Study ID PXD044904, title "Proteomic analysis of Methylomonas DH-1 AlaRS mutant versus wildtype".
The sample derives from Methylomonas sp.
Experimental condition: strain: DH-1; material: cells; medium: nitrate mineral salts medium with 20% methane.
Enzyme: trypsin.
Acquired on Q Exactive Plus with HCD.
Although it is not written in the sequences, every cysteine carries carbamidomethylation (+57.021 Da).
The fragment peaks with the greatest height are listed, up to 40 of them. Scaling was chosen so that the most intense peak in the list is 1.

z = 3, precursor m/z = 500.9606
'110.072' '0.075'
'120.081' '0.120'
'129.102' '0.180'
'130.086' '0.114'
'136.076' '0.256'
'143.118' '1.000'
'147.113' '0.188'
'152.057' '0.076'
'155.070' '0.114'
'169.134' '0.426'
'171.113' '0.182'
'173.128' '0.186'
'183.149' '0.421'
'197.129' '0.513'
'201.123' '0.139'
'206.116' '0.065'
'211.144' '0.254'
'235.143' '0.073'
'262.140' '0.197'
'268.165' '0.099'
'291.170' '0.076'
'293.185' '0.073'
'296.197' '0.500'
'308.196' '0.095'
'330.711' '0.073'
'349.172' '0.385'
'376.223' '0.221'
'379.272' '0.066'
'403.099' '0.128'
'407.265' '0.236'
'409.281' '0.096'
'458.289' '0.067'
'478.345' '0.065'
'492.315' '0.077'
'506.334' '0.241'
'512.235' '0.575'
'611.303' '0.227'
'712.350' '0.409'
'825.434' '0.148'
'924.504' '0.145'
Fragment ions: 129.102 y1-H2O, 130.086 y1-NH3, 136.076 imm. Y, 143.118 a2, 147.113 y1, 169.134 int PV-CO, 171.113 b2, 173.128 int TV-CO, 183.149 int LP-CO, 197.129 int PV, 201.123 int TV, 211.144 int LP, 262.140 y2, 268.165 b3, 296.197 int PVV, 308.196 int PLP, 349.172 y3, 407.265 int PLPV, 409.281 int LPVV, 506.334 int PLPVV, 512.235 y4, 611.303 y5, 712.350 y6, 825.434 y7, 924.504 y8
ID: GLPLPVVITVYSDK
Probability correct: 99%
PTMs: none
Molecular formula: C71H117N15O20
Calculated monoisotopic mass: 1499.8599 Da
Mass error: +0.0 ppm
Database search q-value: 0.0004
Stretches of unproven order: G1-L2, L4-V6